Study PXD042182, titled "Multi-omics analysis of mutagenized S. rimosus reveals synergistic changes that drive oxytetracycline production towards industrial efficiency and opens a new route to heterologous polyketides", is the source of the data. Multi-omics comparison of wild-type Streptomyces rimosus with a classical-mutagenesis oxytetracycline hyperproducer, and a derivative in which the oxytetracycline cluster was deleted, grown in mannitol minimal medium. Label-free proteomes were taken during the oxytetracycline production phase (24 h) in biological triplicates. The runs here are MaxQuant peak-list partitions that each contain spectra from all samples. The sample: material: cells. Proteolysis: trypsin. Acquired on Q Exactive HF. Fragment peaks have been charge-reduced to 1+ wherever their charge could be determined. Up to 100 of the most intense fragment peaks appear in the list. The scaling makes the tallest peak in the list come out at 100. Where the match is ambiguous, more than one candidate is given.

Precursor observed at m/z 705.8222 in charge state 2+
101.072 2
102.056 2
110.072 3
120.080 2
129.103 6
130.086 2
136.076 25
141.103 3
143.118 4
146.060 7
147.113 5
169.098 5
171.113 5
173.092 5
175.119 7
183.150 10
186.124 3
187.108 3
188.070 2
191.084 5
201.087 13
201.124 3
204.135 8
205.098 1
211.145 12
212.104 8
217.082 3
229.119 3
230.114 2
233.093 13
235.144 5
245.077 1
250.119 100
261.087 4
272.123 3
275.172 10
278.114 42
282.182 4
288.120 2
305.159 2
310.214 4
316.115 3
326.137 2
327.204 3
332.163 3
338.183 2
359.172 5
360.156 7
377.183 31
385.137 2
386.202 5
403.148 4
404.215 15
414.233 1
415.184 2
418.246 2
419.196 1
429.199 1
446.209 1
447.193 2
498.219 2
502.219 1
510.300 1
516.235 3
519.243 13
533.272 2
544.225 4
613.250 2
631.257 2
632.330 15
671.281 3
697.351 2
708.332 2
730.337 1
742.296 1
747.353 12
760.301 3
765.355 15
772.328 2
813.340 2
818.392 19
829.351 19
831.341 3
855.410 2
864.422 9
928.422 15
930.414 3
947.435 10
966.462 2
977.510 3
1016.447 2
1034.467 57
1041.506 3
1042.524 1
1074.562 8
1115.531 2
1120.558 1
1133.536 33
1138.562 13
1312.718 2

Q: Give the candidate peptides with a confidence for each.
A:
1. NYVSEADLDEAGK [99%]

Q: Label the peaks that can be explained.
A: {"147.113": "y1", "204.135": "y2", "275.172": "y3", "404.215": "y4", "519.243": "y5", "632.330": "y6", "747.353": "y7", "818.392": "y8", "947.435": "y9", "1034.467": "y10", "1133.536": "y11", "278.114": "b2", "377.183": "b3", "129.103": "y1-H2O", "130.086": "y1-NH3", "186.124": "y2-H2O", "187.108": "y2-NH3", "386.202": "y4-H2O", "502.219": "y5-NH3", "930.414": "y9-NH3", "1016.447": "y10-H2O", "1115.531": "y11-H2O", "261.087": "b2-NH3", "359.172": "b3-H2O", "360.156": "b3-NH3", "446.209": "b4-H2O", "447.193": "b4-NH3", "250.119": "a2", "173.092": "int(EA-CO)", "201.087": "int(EA)", "201.124": "int(DL-CO)", "217.082": "int(SE)", "229.119": "int(DL)", "245.077": "int(DE)", "288.120": "int(SEA)", "316.115": "int(EAD)", "403.148": "int(SEAD)", "415.184": "int(ADLD)", "429.199": "int(EADL)", "102.056": "imm E", "136.076": "imm Y"}

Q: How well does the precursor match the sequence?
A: The calculated m/z comes out at 705.8228, for an error of -0.9 ppm.

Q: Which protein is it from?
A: Aconitate hydratase (acnA, A0ABY3YWV9), residues 390 to 402.